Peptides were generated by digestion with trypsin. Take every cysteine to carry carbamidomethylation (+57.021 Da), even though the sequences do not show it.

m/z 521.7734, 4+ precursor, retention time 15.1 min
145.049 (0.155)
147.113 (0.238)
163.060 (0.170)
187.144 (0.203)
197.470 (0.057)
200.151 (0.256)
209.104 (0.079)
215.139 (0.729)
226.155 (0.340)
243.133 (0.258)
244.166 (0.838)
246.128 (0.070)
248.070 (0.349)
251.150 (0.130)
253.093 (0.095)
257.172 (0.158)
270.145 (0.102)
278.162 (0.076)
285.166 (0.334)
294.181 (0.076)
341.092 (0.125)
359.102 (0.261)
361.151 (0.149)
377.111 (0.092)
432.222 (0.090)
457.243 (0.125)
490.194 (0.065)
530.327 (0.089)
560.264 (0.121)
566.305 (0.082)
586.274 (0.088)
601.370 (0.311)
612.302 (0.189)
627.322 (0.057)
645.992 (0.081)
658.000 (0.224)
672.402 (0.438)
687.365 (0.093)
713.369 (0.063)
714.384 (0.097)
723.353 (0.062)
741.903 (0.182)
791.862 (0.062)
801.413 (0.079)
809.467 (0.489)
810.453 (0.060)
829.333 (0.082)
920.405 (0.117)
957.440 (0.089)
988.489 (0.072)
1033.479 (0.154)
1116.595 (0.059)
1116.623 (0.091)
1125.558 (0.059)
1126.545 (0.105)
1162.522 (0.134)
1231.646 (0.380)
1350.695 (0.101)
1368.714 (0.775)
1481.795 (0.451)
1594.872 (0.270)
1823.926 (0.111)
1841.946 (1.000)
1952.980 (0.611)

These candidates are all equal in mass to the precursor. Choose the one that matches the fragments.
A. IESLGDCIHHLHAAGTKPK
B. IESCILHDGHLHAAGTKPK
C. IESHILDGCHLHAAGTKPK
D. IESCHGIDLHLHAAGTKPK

Final answer: B, IESCILHDGHLHAAGTKPK.

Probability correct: 99%
Matched peaks: {"y1": 147.113, "internal HA": 209.104, "a2": 215.139, "y2-H2O": 226.155, "b2": 243.133, "y2": 244.166, "internal SC": 248.070, "internal LH": 251.150, "internal HD": 253.093, "internal ESC-H2O": 359.102, "internal SCI": 361.151, "internal ESC": 377.111, "b4": 490.194, "y5": 530.327, "y6": 601.370, "y7": 672.402, "y8": 809.467, "y11": 1116.623, "b10": 1162.522, "y12": 1231.646, "y13-H2O": 1350.695, "y13": 1368.714, "y14": 1481.795, "y15": 1594.872, "y17-H2O": 1823.926, "y17": 1841.946, "y18-H2O": 1952.980}